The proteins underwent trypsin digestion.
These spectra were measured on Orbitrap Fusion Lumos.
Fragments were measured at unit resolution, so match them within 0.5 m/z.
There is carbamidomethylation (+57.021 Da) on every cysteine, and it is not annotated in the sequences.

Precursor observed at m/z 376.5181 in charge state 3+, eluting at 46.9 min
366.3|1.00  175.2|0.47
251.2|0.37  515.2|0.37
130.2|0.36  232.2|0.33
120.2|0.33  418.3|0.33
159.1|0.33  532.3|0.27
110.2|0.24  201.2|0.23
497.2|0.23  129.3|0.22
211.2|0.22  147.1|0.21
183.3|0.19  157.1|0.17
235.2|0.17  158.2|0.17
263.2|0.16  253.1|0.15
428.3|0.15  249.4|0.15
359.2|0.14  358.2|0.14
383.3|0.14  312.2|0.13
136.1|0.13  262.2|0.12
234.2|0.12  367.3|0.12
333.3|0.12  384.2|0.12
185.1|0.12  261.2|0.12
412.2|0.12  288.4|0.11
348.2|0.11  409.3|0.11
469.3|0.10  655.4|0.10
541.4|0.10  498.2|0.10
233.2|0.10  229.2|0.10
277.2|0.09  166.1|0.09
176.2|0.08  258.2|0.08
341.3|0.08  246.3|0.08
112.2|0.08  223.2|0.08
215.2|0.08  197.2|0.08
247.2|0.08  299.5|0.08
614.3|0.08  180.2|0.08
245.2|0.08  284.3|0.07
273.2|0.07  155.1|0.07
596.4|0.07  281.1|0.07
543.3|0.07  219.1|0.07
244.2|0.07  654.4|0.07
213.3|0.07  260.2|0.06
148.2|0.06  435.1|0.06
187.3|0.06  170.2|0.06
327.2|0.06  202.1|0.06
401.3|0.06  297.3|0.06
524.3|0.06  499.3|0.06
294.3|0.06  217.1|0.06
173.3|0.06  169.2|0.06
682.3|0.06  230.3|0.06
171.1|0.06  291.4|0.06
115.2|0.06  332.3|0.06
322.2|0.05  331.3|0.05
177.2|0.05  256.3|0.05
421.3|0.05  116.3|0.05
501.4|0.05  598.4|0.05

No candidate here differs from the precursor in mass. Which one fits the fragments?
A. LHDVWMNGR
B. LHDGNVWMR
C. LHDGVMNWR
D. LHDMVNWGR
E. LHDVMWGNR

Chosen: D (LHDMVNWGR). Per candidate, the matched b and y ions number 9 for A, 6 for B, 7 for C, 11 for D and 9 for E.

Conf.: near certain, 99%
Assigned peaks:
366.3,b_3
175.2,y_1
251.2,b_2
232.2,y_2
418.3,y_3
159.1,imm(W)
532.3,y_4
110.2,imm(H)
497.2,b_4
157.1,y_1-H2O
249.4,b_4^2+
367.3,b_3 13C
348.2,b_3-H2O
498.2,b_4 13C
223.2,a_2
215.2,y_2-NH3
596.4,b_5
401.3,y_3-NH3